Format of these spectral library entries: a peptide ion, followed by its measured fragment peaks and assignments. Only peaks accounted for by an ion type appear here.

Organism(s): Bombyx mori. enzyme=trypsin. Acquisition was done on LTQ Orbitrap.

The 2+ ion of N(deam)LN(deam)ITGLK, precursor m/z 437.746
'201.1222': 0.44 (a(2))
'229.1174': 0.06 (b(2))
'317.2158': 0.05 (y(3))
'344.1433': 0.09 (b(3))
'418.2639': 0.11 (y(4))
'531.3477': 0.16 (y(5))
'558.2770': 0.02 (b(5))
'646.3736': 1.00 (y(6))
'710.3687': 0.02 (b(7)-H2O)
Probability: 95%

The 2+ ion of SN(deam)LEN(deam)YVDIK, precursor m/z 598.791
'260.1973': 0.17 (y(2))
'375.2244': 0.32 (y(3))
'427.1837': 0.09 (b(4)-H2O)
'445.1931': 0.17 (b(4))
'474.2927': 0.18 (y(4))
'497.7589': 0.45 (y(8) 2+)
'560.2209': 0.11 (b(5))
'637.3563': 0.29 (y(5))
'723.2910': 0.11 (b(6))
'752.3855': 1.00 (y(6))
'822.3536': 0.19 (b(7))
'881.4291': 0.86 (y(7))
'937.3835': 0.22 (b(8))
'994.5122': 0.44 (y(8))
'1050.4711': 0.15 (b(9))
Probability: 98%

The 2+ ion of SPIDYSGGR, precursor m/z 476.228
'289.1610': 0.11 (y(3))
'298.1740': 0.11 (b(3))
'376.1923': 0.33 (y(4))
'384.1858': 0.10 (y(7) 2+)
'413.2004': 0.27 (b(4))
'432.7125': 0.49 (y(8) 2+)
'539.2548': 0.58 (y(5))
'576.2674': 0.07 (b(5))
'654.2816': 1.00 (y(6))
'767.3658': 0.42 (y(7))
Probability: 99%

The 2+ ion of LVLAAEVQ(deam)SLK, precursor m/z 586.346
'185.1645': 0.17 (a(2))
'213.1595': 0.10 (b(2))
'326.2427': 0.07 (b(3))
'347.2285': 0.16 (y(3))
'397.2802': 0.11 (b(4))
'468.3155': 0.08 (b(5))
'476.2703': 0.12 (y(4))
'480.2735': 0.19 (y(9) 2+)
'704.3806': 0.21 (y(6))
'775.4185': 0.50 (y(7))
'825.4702': 0.10 (b(8))
'846.4553': 0.41 (y(8))
'959.5390': 1.00 (y(9))
Probability: 99%